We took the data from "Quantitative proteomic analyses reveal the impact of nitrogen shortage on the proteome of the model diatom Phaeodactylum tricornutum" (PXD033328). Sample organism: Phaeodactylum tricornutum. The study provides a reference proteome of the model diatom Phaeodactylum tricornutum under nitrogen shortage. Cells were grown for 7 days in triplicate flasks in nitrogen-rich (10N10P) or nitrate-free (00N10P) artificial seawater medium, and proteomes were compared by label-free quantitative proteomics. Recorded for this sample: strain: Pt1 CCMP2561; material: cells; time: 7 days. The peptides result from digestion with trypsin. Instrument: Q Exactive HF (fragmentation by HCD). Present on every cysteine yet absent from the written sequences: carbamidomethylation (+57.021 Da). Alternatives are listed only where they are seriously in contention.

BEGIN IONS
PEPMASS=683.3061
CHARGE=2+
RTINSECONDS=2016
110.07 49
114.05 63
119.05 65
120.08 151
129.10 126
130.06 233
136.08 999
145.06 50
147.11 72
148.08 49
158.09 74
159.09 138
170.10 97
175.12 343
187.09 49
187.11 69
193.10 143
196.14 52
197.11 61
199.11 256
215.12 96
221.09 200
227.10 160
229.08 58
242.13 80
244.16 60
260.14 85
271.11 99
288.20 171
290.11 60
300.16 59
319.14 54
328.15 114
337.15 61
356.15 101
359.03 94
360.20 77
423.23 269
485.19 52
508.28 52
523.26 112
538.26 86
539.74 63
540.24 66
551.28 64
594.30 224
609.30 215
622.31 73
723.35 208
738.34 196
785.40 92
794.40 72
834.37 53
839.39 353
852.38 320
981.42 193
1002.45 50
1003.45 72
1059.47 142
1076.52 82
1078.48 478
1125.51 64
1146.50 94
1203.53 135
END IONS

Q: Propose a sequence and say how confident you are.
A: WTPEEEAYANR
P(correct): 0.99

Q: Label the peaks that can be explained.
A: y1 at 175.12, y3 at 360.20, y4 at 523.26, y5 at 594.30, y6 at 723.35, y7 at 852.38, y8 at 981.42, y9 at 1078.48, y9^2 at 539.74, y1-NH3 at 158.09, y7-H2O at 834.37, a2 at 260.14, internal TPE at 328.15, internal PEE at 356.15, internal PEEE at 485.19, imm. Y at 136.08, imm. W at 159.09, y9^2 isotope at 540.24

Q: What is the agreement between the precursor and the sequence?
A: m/z calculated: 683.3071. Resulting error: -1.5 ppm.